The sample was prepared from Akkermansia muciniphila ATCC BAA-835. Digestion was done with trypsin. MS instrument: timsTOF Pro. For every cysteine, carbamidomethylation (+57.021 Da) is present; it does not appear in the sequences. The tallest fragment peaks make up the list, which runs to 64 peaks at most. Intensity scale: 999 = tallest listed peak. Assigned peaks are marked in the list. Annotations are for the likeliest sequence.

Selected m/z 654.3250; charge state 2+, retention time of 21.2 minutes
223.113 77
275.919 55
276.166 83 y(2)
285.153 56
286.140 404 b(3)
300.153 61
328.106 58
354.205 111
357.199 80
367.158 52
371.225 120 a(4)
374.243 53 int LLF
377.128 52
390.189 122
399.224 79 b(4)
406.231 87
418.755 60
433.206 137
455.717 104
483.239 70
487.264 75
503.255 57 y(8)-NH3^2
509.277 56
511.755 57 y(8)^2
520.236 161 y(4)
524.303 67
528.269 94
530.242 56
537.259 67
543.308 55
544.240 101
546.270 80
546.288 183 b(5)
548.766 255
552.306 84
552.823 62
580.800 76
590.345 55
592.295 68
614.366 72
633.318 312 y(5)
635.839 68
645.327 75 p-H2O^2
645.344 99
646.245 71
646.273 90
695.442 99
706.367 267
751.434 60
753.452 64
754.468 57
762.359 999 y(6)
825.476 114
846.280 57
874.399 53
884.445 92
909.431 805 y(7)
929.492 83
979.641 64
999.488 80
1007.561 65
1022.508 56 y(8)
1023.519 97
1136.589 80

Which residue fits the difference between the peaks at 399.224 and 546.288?
Peak-to-peak difference 147.064; matches phenylalanine (F), residue mass 147.068.

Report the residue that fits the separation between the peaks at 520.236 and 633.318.
The interval measures 113.082 and matches leucine or isoleucine (L/I), residue mass 113.084.

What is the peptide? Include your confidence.
GDLLFEIEDTR
Confidence: firm
Other possibilities: none close

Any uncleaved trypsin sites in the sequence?
Zero.

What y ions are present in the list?
y2, y4, y5, y6, y7 and y8.

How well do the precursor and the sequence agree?
Theory gives m/z 654.3275; the error is then -3.9 ppm.

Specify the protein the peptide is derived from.
Efflux transporter, RND family, MFP subunit (Amuc_2029, B2UP68), residues 94 to 104.